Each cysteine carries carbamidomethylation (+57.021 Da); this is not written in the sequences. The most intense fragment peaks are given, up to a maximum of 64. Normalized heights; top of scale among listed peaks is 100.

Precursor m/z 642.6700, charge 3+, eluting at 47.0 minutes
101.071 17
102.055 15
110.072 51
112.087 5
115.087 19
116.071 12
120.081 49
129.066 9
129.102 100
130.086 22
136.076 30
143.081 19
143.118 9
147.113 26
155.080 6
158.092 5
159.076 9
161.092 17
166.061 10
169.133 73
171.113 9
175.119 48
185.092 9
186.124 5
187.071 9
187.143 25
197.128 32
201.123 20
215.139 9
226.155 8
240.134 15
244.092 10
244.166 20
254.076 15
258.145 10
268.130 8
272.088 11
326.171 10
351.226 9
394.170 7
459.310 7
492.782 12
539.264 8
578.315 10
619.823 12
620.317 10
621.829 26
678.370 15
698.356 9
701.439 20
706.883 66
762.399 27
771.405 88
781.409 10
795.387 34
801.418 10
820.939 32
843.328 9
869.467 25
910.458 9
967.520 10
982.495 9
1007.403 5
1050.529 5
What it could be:
- TSPVEGLSGNPADLEKRR (prob. 90%)
Modified residues: none | Calculated monoisotopic mass: 1924.9967 Da | Precursor error: -4.4 ppm | Measured neutral mass: 1924.988 Da | Residues whose order the peaks leave open: T1-S2, G9-N10, P11-D13, L14-E15, K16-R17
Fragment annotation: 102.055 -> immonium E | 112.087 -> immonium R-NH3 | 158.092 -> y1-NH3 | 161.092 -> a2 | 175.119 -> y1 | 258.145 -> a3 | 268.130 -> b3-H2O | 326.171 -> int PVE | 351.226 -> y5++ | 459.310 -> y3 | 492.782 -> y8++ | 578.315 -> y10++ | 621.829 -> y11++ | 678.370 -> y12++ | 701.439 -> y5 | 706.883 -> y13++ | 762.399 -> y14-H2O++ | 771.405 -> y14++ | 820.939 -> y15++ | 869.467 -> y16++ | 967.520 -> y8-NH3

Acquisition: Organism(s): Homo sapiens. Conditions of this sample: material: primary fibroblasts; treatment: interleukin 1-beta; extract: cytoplasmic fraction; method: Q Exactive, data-dependent, label-free. The digest was prepared with trypsin. Fragmentation = HCD.